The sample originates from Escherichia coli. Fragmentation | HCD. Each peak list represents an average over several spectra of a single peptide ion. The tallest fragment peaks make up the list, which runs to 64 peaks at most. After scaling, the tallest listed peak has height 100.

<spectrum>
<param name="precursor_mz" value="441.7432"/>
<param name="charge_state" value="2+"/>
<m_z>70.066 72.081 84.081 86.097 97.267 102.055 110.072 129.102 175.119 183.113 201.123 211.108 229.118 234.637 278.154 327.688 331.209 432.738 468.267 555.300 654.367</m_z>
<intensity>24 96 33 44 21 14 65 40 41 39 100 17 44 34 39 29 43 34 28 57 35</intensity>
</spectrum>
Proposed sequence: EVVSHGVR
Assignment confidence: 99%
PTMs: none
Molecular formula: C37H63N13O12
Calculated mass: 881.4719 Da
Bond coverage: 5 of 7
Explained peaks:
72.081,immonium V
102.055,a1+
110.072,immonium H
175.119,y1+
201.123,a2+
211.108,b2-H2O+
229.118,b2+
234.637,y4++
278.154,y5++
327.688,y6++
331.209,y3+
432.738,prec-H2O++
468.267,y4+
555.300,y5+
654.367,y6+